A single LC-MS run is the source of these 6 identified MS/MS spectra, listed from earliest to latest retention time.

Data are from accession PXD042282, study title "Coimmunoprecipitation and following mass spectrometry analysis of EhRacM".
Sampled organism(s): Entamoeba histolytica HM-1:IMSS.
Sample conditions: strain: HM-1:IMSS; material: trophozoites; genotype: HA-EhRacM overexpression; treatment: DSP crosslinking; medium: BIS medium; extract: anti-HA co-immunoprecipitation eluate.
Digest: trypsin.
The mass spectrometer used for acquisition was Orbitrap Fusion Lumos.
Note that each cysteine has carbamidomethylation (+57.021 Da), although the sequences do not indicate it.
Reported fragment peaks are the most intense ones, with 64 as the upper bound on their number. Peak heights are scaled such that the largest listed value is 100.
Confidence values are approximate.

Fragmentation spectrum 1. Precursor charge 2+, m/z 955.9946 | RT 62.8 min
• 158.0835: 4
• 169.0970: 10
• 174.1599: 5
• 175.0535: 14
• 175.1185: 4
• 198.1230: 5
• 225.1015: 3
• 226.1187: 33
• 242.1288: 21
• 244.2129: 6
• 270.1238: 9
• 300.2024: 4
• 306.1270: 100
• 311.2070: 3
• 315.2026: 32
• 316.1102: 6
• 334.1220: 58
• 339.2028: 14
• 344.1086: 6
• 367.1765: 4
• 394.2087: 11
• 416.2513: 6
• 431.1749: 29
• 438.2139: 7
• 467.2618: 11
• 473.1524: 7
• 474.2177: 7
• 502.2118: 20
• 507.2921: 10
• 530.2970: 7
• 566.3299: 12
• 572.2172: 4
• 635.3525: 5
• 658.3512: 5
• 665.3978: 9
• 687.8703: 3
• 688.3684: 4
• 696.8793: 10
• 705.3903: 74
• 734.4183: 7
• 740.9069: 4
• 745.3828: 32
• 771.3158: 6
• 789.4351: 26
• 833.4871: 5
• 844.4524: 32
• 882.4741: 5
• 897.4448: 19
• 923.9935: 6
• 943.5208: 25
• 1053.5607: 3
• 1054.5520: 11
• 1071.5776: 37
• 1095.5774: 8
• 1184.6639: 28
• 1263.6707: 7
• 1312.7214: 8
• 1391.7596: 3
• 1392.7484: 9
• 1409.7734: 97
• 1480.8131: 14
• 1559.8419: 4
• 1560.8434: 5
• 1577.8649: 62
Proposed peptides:
1. M[Oxidation]WPAPQIQVVSQNTPAK, 99%
Modifications: oxidation on M1; Precursor error: +1.4 ppm
Peak labels:
• 158.0835: 4 ?
• 169.0970: 10 PA internal
• 174.1599: 5 ?
• 175.0535: 14 ?
• 175.1185: 4 ?
• 198.1230: 5 PQ-CO internal
• 225.1015: 3 ?
• 226.1187: 33 PQ internal
• 242.1288: 21 ?
• 244.2129: 6 ?
• 270.1238: 9 b2-CH4SO
• 300.2024: 4 ?
• 306.1270: 100 a2
• 311.2070: 3 ?
• 315.2026: 32 y3
• 316.1102: 6 b2-H2O
• 334.1220: 58 b2
• 339.2028: 14 PQI internal
• 344.1086: 6 ?
• 367.1765: 4 b3-CH4SO
• 394.2087: 11 PAPQ internal
• 416.2513: 6 y4
• 431.1749: 29 b3
• 438.2139: 7 b4-CH4SO
• 467.2618: 11 PQIQ internal
• 473.1524: 7 ?
• 474.2177: 7 a4
• 502.2118: 20 b4
• 507.2921: 10 PAPQI internal
• 530.2970: 7 y5
• 566.3299: 12 PQIQV internal
• 572.2172: 4 ?
• 635.3525: 5 PAPQIQ internal
• 658.3512: 5 y6
• 665.3978: 9 PQIQVV internal
• 687.8703: 3 ?
• 688.3684: 4 ?
• 696.8793: 10 y13-NH3++
• 705.3903: 74 y13++
• 734.4183: 7 ?
• 740.9069: 4 y14++
• 745.3828: 32 y7
• 771.3158: 6 ?
• 789.4351: 26 y15++
• 833.4871: 5 ?
• 844.4524: 32 y8
• 882.4741: 5 y16++
• 897.4448: 19 ?
• 923.9935: 6 precursor-CH4SO++
• 943.5208: 25 y9
• 1053.5607: 3 y10-H2O
• 1054.5520: 11 y10-NH3
• 1071.5776: 37 y10
• 1095.5774: 8 ?
• 1184.6639: 28 y11
• 1263.6707: 7 ?
• 1312.7214: 8 y12
• 1391.7596: 3 y13-H2O
• 1392.7484: 9 y13-NH3
• 1409.7734: 97 y13
• 1480.8131: 14 y14
• 1559.8419: 4 y15-H2O
• 1560.8434: 5 y15-NH3
• 1577.8649: 62 y15

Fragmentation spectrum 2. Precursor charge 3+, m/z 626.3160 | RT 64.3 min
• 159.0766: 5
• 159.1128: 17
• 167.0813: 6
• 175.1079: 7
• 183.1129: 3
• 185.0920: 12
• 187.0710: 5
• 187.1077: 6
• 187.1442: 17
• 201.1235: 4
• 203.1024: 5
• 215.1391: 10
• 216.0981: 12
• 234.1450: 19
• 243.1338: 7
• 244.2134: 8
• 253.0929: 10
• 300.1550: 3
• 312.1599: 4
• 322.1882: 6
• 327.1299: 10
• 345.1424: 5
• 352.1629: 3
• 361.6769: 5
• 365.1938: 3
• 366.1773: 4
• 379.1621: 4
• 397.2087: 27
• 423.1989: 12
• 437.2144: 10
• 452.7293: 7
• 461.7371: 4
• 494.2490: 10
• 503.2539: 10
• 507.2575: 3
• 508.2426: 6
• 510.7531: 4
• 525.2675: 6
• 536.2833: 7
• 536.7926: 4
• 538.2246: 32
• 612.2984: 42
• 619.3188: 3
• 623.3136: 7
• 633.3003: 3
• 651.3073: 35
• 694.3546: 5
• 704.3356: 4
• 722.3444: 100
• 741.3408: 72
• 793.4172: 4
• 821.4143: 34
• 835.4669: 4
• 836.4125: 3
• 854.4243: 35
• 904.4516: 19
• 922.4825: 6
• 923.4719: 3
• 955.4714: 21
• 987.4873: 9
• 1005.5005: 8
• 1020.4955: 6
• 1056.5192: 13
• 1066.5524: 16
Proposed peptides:
1. DAVHDIAVTTLESQYSK, 99%
Modifications: none; Precursor error: +2.5 ppm; From protein: Alcohol dehydrogenase, putative (EHI_166490, C4M7F5); Protein positions: 380-396
Peak labels:
• 159.0766: 5 a2
• 159.1128: 17 ?
• 167.0813: 6 ?
• 175.1079: 7 TT-CO internal
• 183.1129: 3 VT-H2O internal
• 185.0920: 12 TT-H2O internal
• 187.0710: 5 b2
• 187.1077: 6 ?
• 187.1442: 17 TL-CO internal
• 201.1235: 4 VT internal
• 203.1024: 5 TT internal
• 215.1391: 10 TL internal
• 216.0981: 12 SQ internal
• 234.1450: 19 y2
• 243.1338: 7 LE internal
• 244.2134: 8 ?
• 253.0929: 10 HD internal
• 300.1550: 3 DIA internal
• 312.1599: 4 ?
• 322.1882: 6 ?
• 327.1299: 10 ESQ-H2O internal
• 345.1424: 5 ESQ internal
• 352.1629: 3 VHD internal
• 361.6769: 5 b7++
• 365.1938: 3 ?
• 366.1773: 4 HDI internal
• 379.1621: 4 SQY internal
• 397.2087: 27 y3
• 423.1989: 12 b4
• 437.2144: 10 HDIA internal
• 452.7293: 7 b9-H2O++
• 461.7371: 4 b9++
• 494.2490: 10 ?
• 503.2539: 10 b10-H2O++
• 507.2575: 3 y4-H2O
• 508.2426: 6 y4-NH3
• 510.7531: 4 ?
• 525.2675: 6 y4
• 536.2833: 7 ?
• 536.7926: 4 ?
• 538.2246: 32 b5
• 612.2984: 42 y5
• 619.3188: 3 ?
• 623.3136: 7 a6
• 633.3003: 3 b6-H2O
• 651.3073: 35 b6
• 694.3546: 5 a7
• 704.3356: 4 b7-H2O
• 722.3444: 100 b7
• 741.3408: 72 y6
• 793.4172: 4 a8
• 821.4143: 34 b8
• 835.4669: 4 ?
• 836.4125: 3 y7-H2O
• 854.4243: 35 y7
• 904.4516: 19 b9-H2O
• 922.4825: 6 ?
• 923.4719: 3 ?
• 955.4714: 21 y8
• 987.4873: 9 ?
• 1005.5005: 8 b10-H2O
• 1020.4955: 6 ?
• 1056.5192: 13 y9
• 1066.5524: 16 ?

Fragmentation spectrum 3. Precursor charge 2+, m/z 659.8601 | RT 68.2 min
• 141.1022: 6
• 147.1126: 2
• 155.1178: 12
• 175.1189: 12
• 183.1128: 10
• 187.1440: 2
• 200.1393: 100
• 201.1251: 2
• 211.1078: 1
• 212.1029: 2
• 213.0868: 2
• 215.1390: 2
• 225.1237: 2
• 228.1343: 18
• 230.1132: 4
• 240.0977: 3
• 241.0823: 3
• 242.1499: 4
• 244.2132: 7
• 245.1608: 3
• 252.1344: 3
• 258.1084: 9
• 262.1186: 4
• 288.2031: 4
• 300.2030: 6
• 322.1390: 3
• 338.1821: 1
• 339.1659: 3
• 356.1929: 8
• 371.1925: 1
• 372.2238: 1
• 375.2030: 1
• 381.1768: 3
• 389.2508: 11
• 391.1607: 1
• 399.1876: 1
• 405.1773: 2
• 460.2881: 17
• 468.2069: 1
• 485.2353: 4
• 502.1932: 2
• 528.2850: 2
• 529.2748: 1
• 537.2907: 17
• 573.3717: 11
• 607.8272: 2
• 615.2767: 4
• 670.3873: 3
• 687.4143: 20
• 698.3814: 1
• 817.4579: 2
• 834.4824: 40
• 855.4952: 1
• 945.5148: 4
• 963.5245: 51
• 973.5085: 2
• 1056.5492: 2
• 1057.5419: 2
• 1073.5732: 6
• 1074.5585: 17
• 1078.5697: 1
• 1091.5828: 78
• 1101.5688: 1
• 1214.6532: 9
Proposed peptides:
1. NIQEFNLATLR, 99%
Modifications: none; Precursor error: +1.2 ppm
Peak labels:
• 141.1022: 6 ?
• 147.1126: 2 ?
• 155.1178: 12 ?
• 175.1189: 12 y1
• 183.1128: 10 ?
• 187.1440: 2 TL-CO internal
• 200.1393: 100 a2
• 201.1251: 2 ?
• 211.1078: 1 b2-NH3
• 212.1029: 2 ?
• 213.0868: 2 ?
• 215.1390: 2 TL internal
• 225.1237: 2 ?
• 228.1343: 18 b2
• 230.1132: 4 QE-CO internal
• 240.0977: 3 QE-H2O internal
• 241.0823: 3 ?
• 242.1499: 4 IQ internal
• 244.2132: 7 ?
• 245.1608: 3 ?
• 252.1344: 3 ?
• 258.1084: 9 QE internal
• 262.1186: 4 FN internal
• 288.2031: 4 y2
• 300.2030: 6 ?
• 322.1390: 3 ?
• 338.1821: 1 b3-H2O
• 339.1659: 3 b3-NH3
• 356.1929: 8 b3
• 371.1925: 1 IQE internal
• 372.2238: 1 y3-NH3
• 375.2030: 1 FNL internal
• 381.1768: 3 ?
• 389.2508: 11 y3
• 391.1607: 1 EFN internal
• 399.1876: 1 ?
• 405.1773: 2 QEF internal
• 460.2881: 17 y4
• 468.2069: 1 b4-NH3
• 485.2353: 4 b4
• 502.1932: 2 ?
• 528.2850: 2 ?
• 529.2748: 1 ?
• 537.2907: 17 y9-H2O++
• 573.3717: 11 y5
• 607.8272: 2 ?
• 615.2767: 4 b5-NH3
• 670.3873: 3 y6-NH3
• 687.4143: 20 y6
• 698.3814: 1 ?
• 817.4579: 2 y7-NH3
• 834.4824: 40 y7
• 855.4952: 1 ?
• 945.5148: 4 y8-H2O
• 963.5245: 51 y8
• 973.5085: 2 ?
• 1056.5492: 2 ?
• 1057.5419: 2 ?
• 1073.5732: 6 y9-H2O
• 1074.5585: 17 y9-NH3
• 1078.5697: 1 ?
• 1091.5828: 78 y9
• 1101.5688: 1 ?
• 1214.6532: 9 ?

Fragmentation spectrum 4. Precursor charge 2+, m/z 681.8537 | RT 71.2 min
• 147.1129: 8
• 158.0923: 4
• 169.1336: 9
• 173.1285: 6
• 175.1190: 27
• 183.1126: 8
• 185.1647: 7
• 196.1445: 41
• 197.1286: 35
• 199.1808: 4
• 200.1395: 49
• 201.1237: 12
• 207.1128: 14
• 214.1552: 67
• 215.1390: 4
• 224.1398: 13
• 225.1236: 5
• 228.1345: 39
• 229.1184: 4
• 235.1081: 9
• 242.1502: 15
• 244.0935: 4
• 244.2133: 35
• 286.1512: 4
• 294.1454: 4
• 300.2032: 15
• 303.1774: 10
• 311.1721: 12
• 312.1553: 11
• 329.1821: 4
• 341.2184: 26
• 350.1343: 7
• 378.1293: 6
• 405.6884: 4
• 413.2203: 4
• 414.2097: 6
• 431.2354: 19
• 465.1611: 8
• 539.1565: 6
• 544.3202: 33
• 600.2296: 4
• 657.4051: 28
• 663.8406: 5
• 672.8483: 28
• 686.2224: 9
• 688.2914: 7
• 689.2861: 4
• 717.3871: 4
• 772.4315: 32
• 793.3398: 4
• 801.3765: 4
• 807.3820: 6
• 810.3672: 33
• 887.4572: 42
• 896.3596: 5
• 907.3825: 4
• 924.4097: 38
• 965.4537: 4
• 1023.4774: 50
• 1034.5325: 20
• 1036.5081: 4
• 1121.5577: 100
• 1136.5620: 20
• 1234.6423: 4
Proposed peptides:
1. QISFDDILQQR, 99%
Modifications: none; Precursor error: -0.8 ppm; From protein: Villidin, putative (EHI_021270, C4M042); Protein positions: 764-774
Peak labels:
• 147.1129: 8 ?
• 158.0923: 4 y1-NH3
• 169.1336: 9 ?
• 173.1285: 6 IS-CO internal
• 175.1190: 27 y1
• 183.1126: 8 IS-H2O internal
• 185.1647: 7 ?
• 196.1445: 41 ?
• 197.1286: 35 ?
• 199.1808: 4 ?
• 200.1395: 49 ?
• 201.1237: 12 IS internal
• 207.1128: 14 SF-CO internal
• 214.1552: 67 a2
• 215.1390: 4 ?
• 224.1398: 13 b2-H2O
• 225.1236: 5 b2-NH3
• 228.1345: 39 ?
• 229.1184: 4 DI internal
• 235.1081: 9 SF internal
• 242.1502: 15 b2
• 244.0935: 4 ?
• 244.2133: 35 ?
• 286.1512: 4 y2-NH3
• 294.1454: 4 ?
• 300.2032: 15 ?
• 303.1774: 10 y2
• 311.1721: 12 b3-H2O
• 312.1553: 11 b3-NH3
• 329.1821: 4 b3
• 341.2184: 26 ?
• 350.1343: 7 SFD internal
• 378.1293: 6 FDD internal
• 405.6884: 4 ?
• 413.2203: 4 ?
• 414.2097: 6 y3-NH3
• 431.2354: 19 y3
• 465.1611: 8 SFDD internal
• 539.1565: 6 ?
• 544.3202: 33 y4
• 600.2296: 4 ?
• 657.4051: 28 y5
• 663.8406: 5 ?
• 672.8483: 28 precursor-H2O++
• 686.2224: 9 ?
• 688.2914: 7 b6-H2O
• 689.2861: 4 ?
• 717.3871: 4 ?
• 772.4315: 32 y6
• 793.3398: 4 ?
• 801.3765: 4 b7-H2O
• 807.3820: 6 ?
• 810.3672: 33 ?
• 887.4572: 42 y7
• 896.3596: 5 ?
• 907.3825: 4 ?
• 924.4097: 38 ?
• 965.4537: 4 ?
• 1023.4774: 50 ?
• 1034.5325: 20 y8
• 1036.5081: 4 ?
• 1121.5577: 100 y9
• 1136.5620: 20 ?
• 1234.6423: 4 y10

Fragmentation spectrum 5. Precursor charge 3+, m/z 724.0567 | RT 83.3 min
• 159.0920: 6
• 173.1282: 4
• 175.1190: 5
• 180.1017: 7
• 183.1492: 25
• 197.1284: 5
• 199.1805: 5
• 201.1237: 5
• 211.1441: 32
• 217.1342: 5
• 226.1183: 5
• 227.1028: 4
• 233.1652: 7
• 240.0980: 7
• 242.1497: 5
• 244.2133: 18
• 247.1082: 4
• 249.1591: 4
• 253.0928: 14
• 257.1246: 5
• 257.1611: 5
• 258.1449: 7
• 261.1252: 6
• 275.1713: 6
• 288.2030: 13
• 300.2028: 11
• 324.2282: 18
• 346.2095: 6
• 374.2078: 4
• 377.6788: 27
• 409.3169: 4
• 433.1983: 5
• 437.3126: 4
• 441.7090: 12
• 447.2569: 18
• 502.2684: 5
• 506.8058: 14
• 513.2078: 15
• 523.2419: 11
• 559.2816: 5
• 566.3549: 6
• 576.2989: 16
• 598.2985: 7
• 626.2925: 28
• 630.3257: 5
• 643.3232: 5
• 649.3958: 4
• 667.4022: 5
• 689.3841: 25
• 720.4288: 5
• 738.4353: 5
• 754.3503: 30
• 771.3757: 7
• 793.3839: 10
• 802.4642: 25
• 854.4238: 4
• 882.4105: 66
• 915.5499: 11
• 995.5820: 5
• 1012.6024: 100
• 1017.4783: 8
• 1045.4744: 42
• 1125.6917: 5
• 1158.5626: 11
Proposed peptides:
1. DHPYIQQYIPLLIETAQK, 99%
Modifications: none; Precursor error: +0.6 ppm; From protein: PCI domain containing protein (EHI_174890, C4LZL4); Protein positions: 330-347
Peak labels:
• 159.0920: 6 ?
• 173.1282: 4 ?
• 175.1190: 5 ?
• 180.1017: 7 ?
• 183.1492: 25 IP-CO internal
• 197.1284: 5 ?
• 199.1805: 5 ?
• 201.1237: 5 ?
• 211.1441: 32 IP internal
• 217.1342: 5 ?
• 226.1183: 5 ?
• 227.1028: 4 ?
• 233.1652: 7 ?
• 240.0980: 7 ?
• 242.1497: 5 IQ internal
• 244.2133: 18 ?
• 247.1082: 4 ?
• 249.1591: 4 ?
• 253.0928: 14 b2
• 257.1246: 5 QQ internal
• 257.1611: 5 y2-H2O
• 258.1449: 7 y2-NH3
• 261.1252: 6 PY internal
• 275.1713: 6 y2
• 288.2030: 13 ?
• 300.2028: 11 ?
• 324.2282: 18 IPL internal
• 346.2095: 6 y3
• 374.2078: 4 PYI internal
• 377.6788: 27 b6++
• 409.3169: 4 ?
• 433.1983: 5 b7-NH3++
• 437.3126: 4 IPLL internal
• 441.7090: 12 b7++
• 447.2569: 18 y4
• 502.2684: 5 PYIQ internal
• 506.8058: 14 y9++
• 513.2078: 15 b4
• 523.2419: 11 b8++
• 559.2816: 5 ?
• 566.3549: 6 PLLIE internal
• 576.2989: 16 y5
• 598.2985: 7 a5
• 626.2925: 28 b5
• 630.3257: 5 PYIQQ internal
• 643.3232: 5 ?
• 649.3958: 4 ?
• 667.4022: 5 PLLIET internal
• 689.3841: 25 y6
• 720.4288: 5 ?
• 738.4353: 5 ?
• 754.3503: 30 b6
• 771.3757: 7 ?
• 793.3839: 10 PYIQQY internal
• 802.4642: 25 y7
• 854.4238: 4 ?
• 882.4105: 66 b7
• 915.5499: 11 y8
• 995.5820: 5 y9-NH3
• 1012.6024: 100 y9
• 1017.4783: 8 a8
• 1045.4744: 42 b8
• 1125.6917: 5 y10
• 1158.5626: 11 b9

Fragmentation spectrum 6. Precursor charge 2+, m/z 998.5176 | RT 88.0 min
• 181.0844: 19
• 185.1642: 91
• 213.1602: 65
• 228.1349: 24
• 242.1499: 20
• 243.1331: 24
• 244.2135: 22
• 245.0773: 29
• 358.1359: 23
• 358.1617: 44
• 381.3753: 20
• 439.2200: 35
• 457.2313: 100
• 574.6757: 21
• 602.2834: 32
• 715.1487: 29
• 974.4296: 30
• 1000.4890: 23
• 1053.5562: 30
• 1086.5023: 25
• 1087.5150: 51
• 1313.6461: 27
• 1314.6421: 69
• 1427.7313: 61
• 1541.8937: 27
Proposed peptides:
1. VIEDIINLLENQYYEK, 90%
Modifications: none; Precursor error: +0.3 ppm; From protein: RhoGAP domain containing protein (EHI_153150, C4LSA7); Protein positions: 232-247
Peak labels:
• 181.0844: 19 ?
• 185.1642: 91 a2
• 213.1602: 65 b2
• 228.1349: 24 ?
• 242.1499: 20 ?
• 243.1331: 24 ?
• 244.2135: 22 ?
• 245.0773: 29 ?
• 358.1359: 23 ?
• 358.1617: 44 IED internal
• 381.3753: 20 ?
• 439.2200: 35 y3
• 457.2313: 100 b4
• 574.6757: 21 ?
• 602.2834: 32 y4
• 715.1487: 29 ?
• 974.4296: 30 ?
• 1000.4890: 23 ?
• 1053.5562: 30 ?
• 1086.5023: 25 ?
• 1087.5150: 51 ?
• 1313.6461: 27 y10
• 1314.6421: 69 ?
• 1427.7313: 61 ?
• 1541.8937: 27 ?